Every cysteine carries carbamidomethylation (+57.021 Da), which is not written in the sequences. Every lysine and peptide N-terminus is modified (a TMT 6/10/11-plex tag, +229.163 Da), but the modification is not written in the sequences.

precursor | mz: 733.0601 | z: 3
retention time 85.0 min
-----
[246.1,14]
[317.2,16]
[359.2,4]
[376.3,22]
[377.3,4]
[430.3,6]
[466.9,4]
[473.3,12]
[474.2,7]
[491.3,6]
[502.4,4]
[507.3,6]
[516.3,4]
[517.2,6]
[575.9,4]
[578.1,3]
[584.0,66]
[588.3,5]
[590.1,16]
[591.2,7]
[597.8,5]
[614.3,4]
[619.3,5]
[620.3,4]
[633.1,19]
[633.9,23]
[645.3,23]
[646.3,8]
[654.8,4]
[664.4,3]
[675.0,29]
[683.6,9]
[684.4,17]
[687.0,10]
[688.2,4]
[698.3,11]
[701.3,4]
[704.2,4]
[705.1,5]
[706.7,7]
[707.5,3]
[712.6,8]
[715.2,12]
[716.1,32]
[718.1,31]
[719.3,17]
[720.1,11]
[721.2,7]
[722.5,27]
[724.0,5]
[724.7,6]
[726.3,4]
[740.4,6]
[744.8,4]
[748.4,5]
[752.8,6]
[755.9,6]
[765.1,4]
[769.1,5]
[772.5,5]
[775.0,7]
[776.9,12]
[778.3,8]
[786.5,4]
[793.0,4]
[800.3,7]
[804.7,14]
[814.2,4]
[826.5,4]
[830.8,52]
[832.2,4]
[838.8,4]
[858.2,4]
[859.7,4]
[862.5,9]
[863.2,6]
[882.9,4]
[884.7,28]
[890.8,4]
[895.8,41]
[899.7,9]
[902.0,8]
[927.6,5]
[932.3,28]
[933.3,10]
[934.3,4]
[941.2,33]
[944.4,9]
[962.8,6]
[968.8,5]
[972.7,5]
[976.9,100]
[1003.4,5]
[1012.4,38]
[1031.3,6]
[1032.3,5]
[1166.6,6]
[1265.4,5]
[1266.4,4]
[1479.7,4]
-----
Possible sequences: {"STVQPFNYVTLQCLAAR": "high, 99%"}
Modifications: only the fixed ones
Chemical formula: C95[13C]4H158N25[15N]O28S
Calculated monoisotopic mass: 2196.1564 Da
Precursor error: +0.9 ppm
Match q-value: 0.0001
Precursor neutral mass: 2196.158 Da
Stretches of unproven order: S1-V3, P5-F6, L14-A15
Interpreted peaks:
y2 246.1
y3 or b1 317.2
y4 430.3
y8²⁺ 466.9
y9²⁺ 516.3
b3 517.2
b8²⁺ 584.0
y5 590.1
y5 M+1 591.2
y10²⁺ 597.8
b9²⁺ 633.1
b4 645.3
b4 M+1 646.3
y11²⁺ 654.8
b10-H2O²⁺ 675.0
b10²⁺ 683.6
y6 718.1
y6 M+1 719.3
b11²⁺ 740.4
y13²⁺ 776.9
b12²⁺ 804.7
b13²⁺ 884.7
y16²⁺ or b14²⁺ 941.2
b15²⁺ 976.9
b7 1003.4
b16²⁺ 1012.4
b8 1166.6
b11 1479.7

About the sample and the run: The biological source of the sample is Mus musculus. Protein cleavage by trypsin. Fragmentation mode: CID. Fragment m/z values are accurate only to about 0.5.